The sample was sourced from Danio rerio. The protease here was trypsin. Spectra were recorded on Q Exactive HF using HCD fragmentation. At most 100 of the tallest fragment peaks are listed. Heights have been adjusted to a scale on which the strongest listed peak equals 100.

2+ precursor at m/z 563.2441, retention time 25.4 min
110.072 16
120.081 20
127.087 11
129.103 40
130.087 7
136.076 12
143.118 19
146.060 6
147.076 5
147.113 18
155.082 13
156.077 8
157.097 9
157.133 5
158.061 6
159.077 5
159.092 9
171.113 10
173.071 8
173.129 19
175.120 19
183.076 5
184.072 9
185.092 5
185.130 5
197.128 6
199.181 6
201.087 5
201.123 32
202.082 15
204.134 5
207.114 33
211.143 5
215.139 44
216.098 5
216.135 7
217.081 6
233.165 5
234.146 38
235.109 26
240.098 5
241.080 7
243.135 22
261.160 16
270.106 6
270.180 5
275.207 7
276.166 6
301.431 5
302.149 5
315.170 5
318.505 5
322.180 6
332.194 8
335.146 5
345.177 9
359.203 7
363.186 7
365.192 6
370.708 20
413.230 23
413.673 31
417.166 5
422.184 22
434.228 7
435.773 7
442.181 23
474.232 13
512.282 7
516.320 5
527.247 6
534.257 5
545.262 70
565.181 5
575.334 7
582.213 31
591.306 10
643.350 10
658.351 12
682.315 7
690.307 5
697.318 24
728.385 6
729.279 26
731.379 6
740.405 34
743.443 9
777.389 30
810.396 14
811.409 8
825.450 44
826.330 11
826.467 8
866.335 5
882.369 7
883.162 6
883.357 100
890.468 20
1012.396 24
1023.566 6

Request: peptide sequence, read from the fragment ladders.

Taking the precursor at m/z 563.2441 with its charge of 2+, we get a neutral mass of 1124.474 Da.

y ladder (C-terminus first), start = water + proton (19.018):
y1 175.120: +156.102 = R
y2 335.146: +160.026 = C(+57.02)
y3 422.184: +87.038 = S
y4 582.213: +160.029 = C(+57.02)
y5 729.279: +147.066 = F
y6 826.330: +97.051 = P
y7 883.357: +57.027 = G
y8 1012.396: +129.039 = E
From the end of the y ladder to the whole peptide (MH+): 113.08 = L/I

Spectrum assigned to IEGPFC[+57.0215]SC[+57.0215]R (calc. 1124.474 Da). These steps cannot tell L from I.

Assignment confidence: 0.99
Peak labels: F immonium 120.081; y1 175.120; a2 215.139; b2 243.135; int GPF 302.149; y2 335.146; y6++ 413.673; y3 422.184; y7++ 442.181; y4-NH3 565.181; y4 582.213; y5 729.279; y6 826.330; y7-NH3 866.335; y7 883.357; y8 1012.396